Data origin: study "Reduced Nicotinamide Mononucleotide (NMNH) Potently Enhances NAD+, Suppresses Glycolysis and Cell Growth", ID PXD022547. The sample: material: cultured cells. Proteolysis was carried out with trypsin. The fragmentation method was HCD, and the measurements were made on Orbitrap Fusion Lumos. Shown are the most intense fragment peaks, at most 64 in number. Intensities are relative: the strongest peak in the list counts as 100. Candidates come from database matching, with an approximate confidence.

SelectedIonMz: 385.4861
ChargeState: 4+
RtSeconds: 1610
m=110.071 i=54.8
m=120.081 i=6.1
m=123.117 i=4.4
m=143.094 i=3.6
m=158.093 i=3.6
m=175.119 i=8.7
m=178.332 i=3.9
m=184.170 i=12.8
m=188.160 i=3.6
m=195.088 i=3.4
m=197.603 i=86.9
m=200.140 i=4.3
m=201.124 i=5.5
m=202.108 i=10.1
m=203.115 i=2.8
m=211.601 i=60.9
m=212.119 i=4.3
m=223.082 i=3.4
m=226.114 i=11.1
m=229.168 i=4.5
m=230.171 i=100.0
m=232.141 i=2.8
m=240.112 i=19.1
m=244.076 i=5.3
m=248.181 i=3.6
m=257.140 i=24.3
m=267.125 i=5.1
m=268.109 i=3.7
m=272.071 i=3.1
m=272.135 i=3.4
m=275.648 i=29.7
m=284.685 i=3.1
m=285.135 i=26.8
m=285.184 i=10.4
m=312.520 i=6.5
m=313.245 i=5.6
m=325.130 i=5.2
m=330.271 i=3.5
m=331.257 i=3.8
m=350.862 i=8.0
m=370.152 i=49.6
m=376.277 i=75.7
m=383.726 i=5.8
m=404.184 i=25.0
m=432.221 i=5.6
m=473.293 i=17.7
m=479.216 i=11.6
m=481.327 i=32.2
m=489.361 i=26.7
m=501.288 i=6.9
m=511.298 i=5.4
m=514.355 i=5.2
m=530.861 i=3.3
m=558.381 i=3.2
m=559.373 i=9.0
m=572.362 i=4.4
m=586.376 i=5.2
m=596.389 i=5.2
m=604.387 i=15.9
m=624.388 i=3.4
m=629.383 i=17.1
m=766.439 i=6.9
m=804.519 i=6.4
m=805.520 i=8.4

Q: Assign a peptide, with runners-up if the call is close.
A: HFHGVK(+229.16)DIK(+229.16) [0.99]

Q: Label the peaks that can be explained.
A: 376.277 y(1) | 489.361 y(2) | 604.387 y(3) | 481.327 y(4)^2+ | 530.861 y(5)^2+ | 559.373 y(6)^2+ | 285.135 b(2) | 211.601 b(3)^2+ | 479.216 b(4) | 240.112 b(4)^2+ | 312.520 b(6)^3+ | 350.862 b(7)^3+ | 586.376 y(3)-18 | 267.125 b(2)-18 | 404.184 b(3)-18 | 257.140 a(2) | 195.088 int(HG) | 473.293 int(K(+229.16)D) | 514.355 int(GVK(+229.16)) | 572.362 int(VK(+229.16)D) | 629.383 int(GVK(+229.16)D) | 110.071 imm(H) | 120.081 imm(F) | 230.171 intact tag

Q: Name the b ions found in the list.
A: b2, b3, b4, b6 and b7.

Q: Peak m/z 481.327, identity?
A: The ion y(4)^2+ accounts for m/z 481.327: the last 4 residues (KDIK), charge 2+.